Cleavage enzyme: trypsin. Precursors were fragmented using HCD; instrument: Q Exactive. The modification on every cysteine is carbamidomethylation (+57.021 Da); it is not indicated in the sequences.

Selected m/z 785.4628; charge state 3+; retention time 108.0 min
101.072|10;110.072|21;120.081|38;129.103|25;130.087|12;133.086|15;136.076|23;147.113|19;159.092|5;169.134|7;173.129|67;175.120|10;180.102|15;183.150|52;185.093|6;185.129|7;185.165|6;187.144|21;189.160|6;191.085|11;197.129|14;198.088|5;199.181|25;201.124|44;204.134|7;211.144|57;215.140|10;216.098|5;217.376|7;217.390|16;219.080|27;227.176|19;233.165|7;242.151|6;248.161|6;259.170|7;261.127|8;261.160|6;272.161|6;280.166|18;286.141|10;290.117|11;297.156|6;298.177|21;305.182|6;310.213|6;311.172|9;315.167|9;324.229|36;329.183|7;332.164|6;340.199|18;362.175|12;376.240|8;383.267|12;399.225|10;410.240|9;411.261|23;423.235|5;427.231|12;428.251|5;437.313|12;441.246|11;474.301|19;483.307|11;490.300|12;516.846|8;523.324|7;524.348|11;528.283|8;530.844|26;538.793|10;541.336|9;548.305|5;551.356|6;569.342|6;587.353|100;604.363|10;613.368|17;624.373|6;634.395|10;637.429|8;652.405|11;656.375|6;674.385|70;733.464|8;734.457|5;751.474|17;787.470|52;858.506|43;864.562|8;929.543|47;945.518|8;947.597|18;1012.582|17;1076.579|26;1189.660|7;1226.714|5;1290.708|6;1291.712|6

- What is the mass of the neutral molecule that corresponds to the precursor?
  A neutral mass of 2353.367 Da follows from (m/z − 1.00728) × 3.

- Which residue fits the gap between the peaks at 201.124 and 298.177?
  They sit 97.053 apart, and that matches proline (P) (residue mass 97.053).

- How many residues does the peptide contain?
  A total of 21 residues.

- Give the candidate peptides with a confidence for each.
  ISPIILNTVLTIM(+15.99)AALSPK(+114.04)TK (almost certain, 98%)

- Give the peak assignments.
  * 147.113 = y1
* 248.161 = y2
* 490.300 = y3
* 587.353 = y4
* 674.385 = y5
* 787.470 = y6
* 858.506 = y7
* 929.543 = y8
* 1076.579 = y9
* 538.793 = y9++
* 1189.660 = y10
* 1290.708 = y11
* 201.124 = b2
* 298.177 = b3
* 411.261 = b4
* 524.348 = b5
* 637.429 = b6
* 751.474 = b7
* 129.103 = y1-H2O
* 130.087 = y1-NH3
* 569.342 = y4-H2O
* 656.375 = y5-H2O
* 329.183 = y5-NH3++
* 1012.582 = y9-CH4SO
* 1226.714 = y11-CH4SO
* 280.166 = b3-H2O
* 733.464 = b7-H2O
* 173.129 = a2
* 383.267 = a4
* 183.150 = internal PI-CO
* 185.093 = internal SP
* 185.129 = internal AL
* 187.144 = internal LT-CO
* 191.085 = internal M(+15.99)A-CO
* 197.129 = internal LT-H2O
* 198.088 = internal NT-H2O
* 199.181 = internal II-CO
* 211.144 = internal PI
* 215.140 = internal LT
* 216.098 = internal NT
* 219.080 = internal M(+15.99)A
* 227.176 = internal II
* 261.127 = internal IM(+15.99)
* 272.161 = internal ALS
* 290.117 = internal M(+15.99)AA
* 297.156 = internal NTV-H2O
* 315.167 = internal NTV
* 324.229 = internal PII
* 332.164 = internal IM(+15.99)A
* 340.199 = internal PK(+114.04)
* 362.175 = internal TIM(+15.99)
* 423.235 = internal PK(+114.04)T-H2O
* 427.231 = internal SPK(+114.04)
* 428.251 = internal LNTV
* 437.313 = internal PIIL
* 441.246 = internal PK(+114.04)T
* 528.283 = internal SPK(+114.04)T
* 551.356 = internal PIILN
* 652.405 = internal PIILNT
* 1291.712 = y11 isotope

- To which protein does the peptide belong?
  Intermembrane lipid transfer protein VPS13C (VPS13C, Q709C8), residues 2204 to 2224.